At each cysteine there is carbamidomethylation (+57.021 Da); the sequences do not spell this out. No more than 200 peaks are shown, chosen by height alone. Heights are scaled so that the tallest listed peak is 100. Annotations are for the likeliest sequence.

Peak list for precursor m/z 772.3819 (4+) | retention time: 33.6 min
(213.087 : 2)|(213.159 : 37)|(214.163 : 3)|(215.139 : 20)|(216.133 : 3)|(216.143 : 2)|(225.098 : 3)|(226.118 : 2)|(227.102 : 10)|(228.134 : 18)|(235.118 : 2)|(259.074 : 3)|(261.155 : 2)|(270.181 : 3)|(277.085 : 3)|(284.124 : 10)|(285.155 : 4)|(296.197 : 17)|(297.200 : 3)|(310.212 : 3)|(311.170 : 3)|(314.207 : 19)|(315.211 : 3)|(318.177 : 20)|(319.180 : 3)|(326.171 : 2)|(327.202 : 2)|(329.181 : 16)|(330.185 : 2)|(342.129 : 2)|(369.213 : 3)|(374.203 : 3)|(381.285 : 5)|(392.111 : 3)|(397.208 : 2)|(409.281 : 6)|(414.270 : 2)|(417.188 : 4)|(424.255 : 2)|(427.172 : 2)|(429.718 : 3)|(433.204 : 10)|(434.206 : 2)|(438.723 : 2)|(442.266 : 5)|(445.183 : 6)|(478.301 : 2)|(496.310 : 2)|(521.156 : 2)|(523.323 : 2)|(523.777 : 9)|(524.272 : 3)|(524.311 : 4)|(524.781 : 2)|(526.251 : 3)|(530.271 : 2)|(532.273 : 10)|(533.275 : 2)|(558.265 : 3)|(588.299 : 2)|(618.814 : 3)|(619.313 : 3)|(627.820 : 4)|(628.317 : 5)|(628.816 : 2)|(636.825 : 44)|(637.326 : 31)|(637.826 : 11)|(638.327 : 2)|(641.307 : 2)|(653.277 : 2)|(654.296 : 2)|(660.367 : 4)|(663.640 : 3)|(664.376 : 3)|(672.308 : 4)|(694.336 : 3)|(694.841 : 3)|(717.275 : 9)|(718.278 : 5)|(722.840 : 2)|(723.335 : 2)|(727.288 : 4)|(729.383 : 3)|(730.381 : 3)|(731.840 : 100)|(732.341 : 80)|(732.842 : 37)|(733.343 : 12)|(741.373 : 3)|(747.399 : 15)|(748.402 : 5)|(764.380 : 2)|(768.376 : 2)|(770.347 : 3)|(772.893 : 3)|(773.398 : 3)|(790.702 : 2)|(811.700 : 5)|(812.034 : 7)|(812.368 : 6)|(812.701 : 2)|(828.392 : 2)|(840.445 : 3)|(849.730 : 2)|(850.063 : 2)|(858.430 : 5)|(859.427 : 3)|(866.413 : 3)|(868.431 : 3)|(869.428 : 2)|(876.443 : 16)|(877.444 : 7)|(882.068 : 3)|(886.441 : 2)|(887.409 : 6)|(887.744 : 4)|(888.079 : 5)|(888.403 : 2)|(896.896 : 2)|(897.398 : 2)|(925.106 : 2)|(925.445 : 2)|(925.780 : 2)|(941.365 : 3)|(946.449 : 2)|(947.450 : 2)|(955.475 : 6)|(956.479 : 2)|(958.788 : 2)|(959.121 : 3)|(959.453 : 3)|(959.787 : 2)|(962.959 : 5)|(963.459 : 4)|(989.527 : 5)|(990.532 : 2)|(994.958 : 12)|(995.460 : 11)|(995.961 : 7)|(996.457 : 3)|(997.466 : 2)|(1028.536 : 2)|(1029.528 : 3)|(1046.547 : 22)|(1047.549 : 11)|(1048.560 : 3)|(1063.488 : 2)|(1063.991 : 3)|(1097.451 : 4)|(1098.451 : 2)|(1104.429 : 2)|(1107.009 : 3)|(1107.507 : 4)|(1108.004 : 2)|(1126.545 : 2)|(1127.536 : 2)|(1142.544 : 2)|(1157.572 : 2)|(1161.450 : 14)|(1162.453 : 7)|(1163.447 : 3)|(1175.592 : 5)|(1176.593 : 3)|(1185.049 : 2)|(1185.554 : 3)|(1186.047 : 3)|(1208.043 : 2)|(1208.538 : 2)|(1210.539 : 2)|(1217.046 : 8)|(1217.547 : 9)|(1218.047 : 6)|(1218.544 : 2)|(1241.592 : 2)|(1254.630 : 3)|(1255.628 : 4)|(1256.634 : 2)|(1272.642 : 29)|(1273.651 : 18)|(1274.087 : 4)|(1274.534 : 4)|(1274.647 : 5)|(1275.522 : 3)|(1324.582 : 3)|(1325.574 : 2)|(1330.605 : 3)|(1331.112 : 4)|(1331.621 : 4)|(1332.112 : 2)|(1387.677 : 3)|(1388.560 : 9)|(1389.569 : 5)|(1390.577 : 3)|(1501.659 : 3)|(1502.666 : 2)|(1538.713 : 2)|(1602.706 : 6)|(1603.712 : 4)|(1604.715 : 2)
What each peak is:
int. DP: 213.087
b2: 213.159
b2+i: 214.163
int. LT: 215.139
int. SK: 216.133
int. LT+i: 216.143
int. SH: 225.098
int. PE: 227.102
int. LN: 228.134
int. HP: 235.118
int. EM[+15.9949]-H2O: 259.074
y2: 261.155
int. EM[+15.9949]: 277.085
int. PEG: 284.124
int. NLG: 285.155
b3-H2O: 296.197
b3-H2O+i: 297.200
int. TLN-H2O: 311.170
b3: 314.207
b3+i: 315.211
y3: 318.177
y3+i: 319.180
int. PVE: 326.171
int. TLN: 329.181
int. TLN+i: 330.185
int. EDP: 342.129
y7(2+): 374.203
int. M[+15.9949]ED: 392.111
int. PEGL: 397.208
b4-H2O: 409.281
y8-H2O(2+): 429.718
y4: 433.204
y4+i: 434.206
y8(2+): 438.723
int. LTLN: 442.266
int. GYSH: 445.183
int. EM[+15.9949]ED: 521.156
b5-H2O: 523.323
y10(2+): 523.777
b5-NH3: 524.311
int. PEGLE: 526.251
y5: 532.273
y5+i: 533.275
y11(2+): 588.299
y12-H2O(2+): 627.820
y12-NH3(2+): 628.317
y12-NH3(2+)+i: 628.816
y12(2+): 636.825
y12(2+)+i: 637.326
y12(2+)+2i: 637.826
y12(2+)+3i: 638.327
y6: 660.367
y18(3+): 663.640
y13(2+): 694.336
y13(2+)+i: 694.841
int. PVEM[+15.9949]ED: 717.275
int. PVEM[+15.9949]ED+i: 718.278
y7-H2O: 729.383
y7: 747.399
y7+i: 748.402
y22(3+): 811.700
y22(3+)+i: 812.034
y22(3+)+2i: 812.368
y22(3+)+3i: 812.701
y8-H2O: 858.430
y8-H2O+i: 859.427
y8: 876.443
y8+i: 877.444
y24(3+): 887.409
y24(3+)+i: 887.744
y24(3+)+2i: 888.079
y16(2+): 896.896
y16(2+)+i: 897.398
y25(3+): 925.106
y25(3+)+i: 925.445
y25(3+)+2i: 925.780
y26(3+): 958.788
y26(3+)+i: 959.121
y26(3+)+2i: 959.453
y26(3+)+3i: 959.787
y18-CH4SO(2+): 962.959
y18-CH4SO(2+)+i: 963.459
y9: 989.527
y9+i: 990.532
y18(2+): 994.958
y18(2+)+i: 995.460
y18(2+)+2i: 995.961
y18(2+)+3i: 996.457
y10-H2O: 1028.536
y10-NH3: 1029.528
y10: 1046.547
y10+i: 1047.549
y10+2i: 1048.560
y19(2+): 1063.488
y19(2+)+i: 1063.991
y20(2+): 1107.009
y20(2+)+i: 1107.507
y20(2+)+2i: 1108.004
y11-H2O: 1157.572
y11: 1175.592
y11+i: 1176.593
y22-CH4SO(2+): 1185.049
y22-CH4SO(2+)+i: 1185.554
y22-CH4SO(2+)+2i: 1186.047
y22-H2O(2+): 1208.043
y22-H2O(2+)+i: 1208.538
y22(2+): 1217.046
y22(2+)+i: 1217.547
y22(2+)+2i: 1218.047
y22(2+)+3i: 1218.544
y12-H2O: 1254.630
y12-H2O+i: 1255.628
y12-H2O+2i: 1256.634
y12: 1272.642
y12+i: 1273.651
y12+2i: 1274.647
y24(2+): 1330.605
y24(2+)+i: 1331.112
y24(2+)+2i: 1331.621
y24(2+)+3i: 1332.112
y13: 1387.677
Assignment: VLTLNLGYSHPVEM[+15.9949]EDPEGLESKVDGNK (0.99)
Elemental formula: C133H212N34O48S
Theoretical neutral mass: 3085.4914 Da
Intensity explained: 62%
Bonds covered: 20 of 27
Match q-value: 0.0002
Observed mass: 3085.498 Da
Residues the ladder does not order: V1-L2, N5-L6, G7-Y8, P11-V12, E13-E15, N27-K28

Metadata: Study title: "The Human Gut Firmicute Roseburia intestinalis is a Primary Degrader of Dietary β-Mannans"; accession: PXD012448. The sample comes from Roseburia intestinalis L1-82. Experimental condition: strain: L1-82; genome: PRJNA30005; medium: YCFA with 0.5% acetylated galactoglucomannan; time: mid-exponential phase. The sample was digested using trypsin. Instrument used: Q Exactive. Fragmentation used: HCD.